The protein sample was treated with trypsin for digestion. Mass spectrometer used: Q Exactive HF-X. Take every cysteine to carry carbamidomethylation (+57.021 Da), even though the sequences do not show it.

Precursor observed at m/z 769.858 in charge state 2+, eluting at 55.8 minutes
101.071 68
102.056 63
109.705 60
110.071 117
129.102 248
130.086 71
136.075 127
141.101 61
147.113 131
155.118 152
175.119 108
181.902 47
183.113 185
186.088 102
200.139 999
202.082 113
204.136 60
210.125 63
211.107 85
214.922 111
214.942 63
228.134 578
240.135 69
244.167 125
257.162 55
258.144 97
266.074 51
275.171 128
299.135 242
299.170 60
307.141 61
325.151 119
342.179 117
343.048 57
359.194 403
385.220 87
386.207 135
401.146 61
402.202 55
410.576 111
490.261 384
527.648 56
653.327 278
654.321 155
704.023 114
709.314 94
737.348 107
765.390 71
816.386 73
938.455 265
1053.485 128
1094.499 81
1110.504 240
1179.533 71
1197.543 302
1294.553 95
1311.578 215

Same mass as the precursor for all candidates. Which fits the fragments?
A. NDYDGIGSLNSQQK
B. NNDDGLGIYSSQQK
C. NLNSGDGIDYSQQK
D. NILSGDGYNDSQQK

C, sequence NLNSGDGIDYSQQK.

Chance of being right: 0.99
Marked peaks: a2 = 200.139 | b2 = 228.134 | y4 = 490.261 | y11 = 1197.543 | y5 = 653.327 | y8 = 938.455 | y1-H2O = 129.102 | y10 = 1110.504 | y12 = 1311.578 | y3-NH3 = 386.207 | y1 = 147.113 | y9 = 1053.485 | y2 = 275.171 | immonium Y = 136.075 | b3-NH3 = 325.151 | b3 = 342.179 | int(NS) = 202.082 | y2-NH3 = 258.144 | y12-NH3 = 1294.553 | y3-H2O = 385.220 | b2-NH3 = 211.107 | y1-NH3 = 130.086 | y11-H2O = 1179.533 | immonium Q = 101.071 | b2-H2O = 210.125 | y2-H2O = 257.162